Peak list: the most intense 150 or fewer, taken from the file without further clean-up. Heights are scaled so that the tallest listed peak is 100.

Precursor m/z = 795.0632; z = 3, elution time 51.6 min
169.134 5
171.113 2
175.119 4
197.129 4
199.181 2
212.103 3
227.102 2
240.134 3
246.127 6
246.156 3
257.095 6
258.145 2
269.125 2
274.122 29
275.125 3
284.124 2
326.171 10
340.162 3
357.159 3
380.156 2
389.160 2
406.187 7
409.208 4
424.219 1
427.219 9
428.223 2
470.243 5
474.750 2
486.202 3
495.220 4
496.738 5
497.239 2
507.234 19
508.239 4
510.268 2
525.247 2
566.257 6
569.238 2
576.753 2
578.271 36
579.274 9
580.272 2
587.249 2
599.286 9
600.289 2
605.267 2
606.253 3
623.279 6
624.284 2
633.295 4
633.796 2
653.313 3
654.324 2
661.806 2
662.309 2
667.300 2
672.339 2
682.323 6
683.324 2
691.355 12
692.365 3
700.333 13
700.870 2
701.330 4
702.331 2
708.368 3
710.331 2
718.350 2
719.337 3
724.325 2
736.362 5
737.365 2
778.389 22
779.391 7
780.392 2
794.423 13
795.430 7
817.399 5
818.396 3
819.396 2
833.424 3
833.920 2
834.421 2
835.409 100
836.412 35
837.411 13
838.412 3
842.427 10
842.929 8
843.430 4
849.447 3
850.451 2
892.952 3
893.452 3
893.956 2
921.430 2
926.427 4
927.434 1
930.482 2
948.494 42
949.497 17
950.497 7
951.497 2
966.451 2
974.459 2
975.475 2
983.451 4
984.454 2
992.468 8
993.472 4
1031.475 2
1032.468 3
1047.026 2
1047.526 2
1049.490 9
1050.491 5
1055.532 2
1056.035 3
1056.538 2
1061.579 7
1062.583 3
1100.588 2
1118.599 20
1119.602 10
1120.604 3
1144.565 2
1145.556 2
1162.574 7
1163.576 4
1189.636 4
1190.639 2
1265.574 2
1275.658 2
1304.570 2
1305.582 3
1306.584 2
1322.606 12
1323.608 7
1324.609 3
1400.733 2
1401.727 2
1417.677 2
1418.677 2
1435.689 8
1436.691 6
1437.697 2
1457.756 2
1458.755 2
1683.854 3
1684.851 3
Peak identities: 175.12 (y1), 246.16 (y2), 406.19 (y3), 507.23 (y4), 578.27 (y5), 691.36 (y6), 778.39 (y7), 835.41 (y8), 948.49 (y9), 474.75 (y9(2+)), 1061.58 (y10), 1118.60 (y11), 1189.64 (y12), 1400.73 (y14), 700.87 (y14(2+)), 1457.76 (y15), 1683.85 (y17), 842.43 (y17(2+)), 892.95 (y18(2+)), 1055.53 (y21(2+)), 274.12 (b2), 470.24 (b4), 599.29 (b5), 700.33 (b6), 926.43 (b8), 983.45 (b9), 1265.57 (b12), 1322.61 (b13), 1435.69 (b14), 389.16 (y3-17), 817.40 (y8-18), 409.21 (y8-18(2+)), 930.48 (y9-18), 1100.59 (y11-18), 833.42 (y17-18(2+)), 1047.03 (y21-17(2+)), 682.32 (b6-18), 1305.58 (b13-17), 1417.68 (b14-18), 246.13 (a2), 672.34 (a6), 169.13 (internal PV-28), 171.11 (internal GL), 197.13 (internal PV), 212.10 (internal PN), 227.10 (internal PE), 240.13 (internal IGS-18), 258.15 (internal IGS), 269.13 (internal GPN), 284.12 (internal PEG), 326.17 (internal PVE), 340.16 (internal GPNA), 357.16 (internal C[Carbamidomethyl]PV), 427.22 (internal PVET), 486.20 (internal C[Carbamidomethyl]PVE), 495.22 (internal PEGPN), 566.26 (internal PEGPNA), 653.31 (internal PVETPE), 275.13 (b2 M+1), 428.22 (internal PVET M+1), 508.24 (y4 M+1), 579.27 (y5 M+1), 600.29 (b5 M+1), 683.32 (b6-18 M+1), 692.37 (y6 M+1), 779.39 (y7 M+1), 780.39 (y7 M+2), 818.40 (y8-18 M+1), 819.40 (y8-18 M+2), 833.92 (y17-18(2+) M+1), 834.42 (y17-18(2+) M+2), 836.41 (y8 M+1), 837.41 (y8 M+2), 838.41 (y8 M+3), 842.93 (y17(2+) M+1), 843.43 (y17(2+) M+2), 893.45 (y18(2+) M+1), 893.96 (y18(2+) M+2), 927.43 (b8 M+1), 949.50 (y9 M+1), 950.50 (y9 M+2), 951.50 (y9 M+3), 984.45 (b9 M+1), 1047.53 (y21-17(2+) M+1), 1056.04 (y21(2+) M+1), 1056.54 (y21(2+) M+2), 1062.58 (y10 M+1), 1119.60 (y11 M+1), 1120.60 (y11 M+2), 1190.64 (y12 M+1), 1306.58 (b13-17 M+1), 1323.61 (b13 M+1), 1324.61 (b13 M+2), 1401.73 (y14 M+1), 1418.68 (b14-18 M+1), 1436.69 (b14 M+1), 1437.70 (b14 M+2), 1458.76 (y15 M+1), 1684.85 (y17 M+1)
Peptide call: IC[Carbamidomethyl]PVETPEGPNAGLIGSLATC[Carbamidomethyl]AR
Conf.: near certain
Lower-ranked matches: none found
Modified residues: carbamidomethylation on C2 and carbamidomethylation on C21 | Calculated mass: 2382.1672 Da | Precursor error: +0.3 ppm | Matched intensity: 81% | Backbone bonds with an ion: 18 of 22 | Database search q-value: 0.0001 | Residues whose order the peaks leave open: I1-C2, P3-V4, P7-E8, P10-N11

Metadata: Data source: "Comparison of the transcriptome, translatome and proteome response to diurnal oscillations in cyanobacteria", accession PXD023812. The sample analysed here came from Synechocystis sp. PCC 6803 substr. GT-I. The sample: strain: PCC 6803 substrain GT-I; material: cells; medium: BG-11; setting: turbidostat photobioreactor, artificial day-night light regime, 7% CO2. The protease used was trypsin. Note that the data were acquired on Q Exactive HF with HCD fragmentation.